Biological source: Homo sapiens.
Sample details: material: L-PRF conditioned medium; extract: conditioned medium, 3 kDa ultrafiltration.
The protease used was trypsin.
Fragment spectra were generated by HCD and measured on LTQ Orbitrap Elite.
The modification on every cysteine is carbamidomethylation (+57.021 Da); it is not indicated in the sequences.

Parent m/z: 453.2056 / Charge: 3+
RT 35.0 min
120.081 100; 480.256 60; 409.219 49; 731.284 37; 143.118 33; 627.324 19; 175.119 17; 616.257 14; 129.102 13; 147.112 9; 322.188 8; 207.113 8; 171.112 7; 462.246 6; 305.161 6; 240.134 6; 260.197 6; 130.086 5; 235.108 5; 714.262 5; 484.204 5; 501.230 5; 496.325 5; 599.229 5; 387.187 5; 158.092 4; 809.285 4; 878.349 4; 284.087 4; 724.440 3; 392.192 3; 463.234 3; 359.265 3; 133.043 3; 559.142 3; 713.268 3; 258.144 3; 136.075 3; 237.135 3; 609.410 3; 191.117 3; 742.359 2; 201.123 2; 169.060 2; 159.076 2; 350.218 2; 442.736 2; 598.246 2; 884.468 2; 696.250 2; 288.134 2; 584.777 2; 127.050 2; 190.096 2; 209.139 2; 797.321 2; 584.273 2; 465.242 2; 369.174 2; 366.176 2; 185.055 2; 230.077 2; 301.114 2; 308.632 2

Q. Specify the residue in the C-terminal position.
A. R, that is, arginine.

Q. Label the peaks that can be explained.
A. 120.08 immonium F, 158.09 y1-NH3, 159.08 internal-AS, 175.12 y1, 207.11 internal-SF-CO, 230.08 internal-ND, 235.11 internal-SF, 240.13 b2-H2O, 258.14 b2, 305.16 y2-NH3, 308.63 b5++, 322.19 y2, 369.17 b3-H2O, 387.19 b3, 392.19 y3-NH3, 409.22 y3, 462.25 y4-H2O, 463.23 y4-NH3, 480.26 y4, 484.20 b4-NH3, 501.23 b4, 598.25 b5-H2O, 599.23 b5-NH3, 616.26 b5, 627.32 y5, 713.27 b6-H2O, 714.26 b6-NH3, 731.28 b6, 878.35 b7

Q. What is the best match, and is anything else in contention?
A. KEENDDFASFR (99%)

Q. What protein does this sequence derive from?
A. Histidine-rich glycoprotein (HRG, P04196), residues 166 to 176.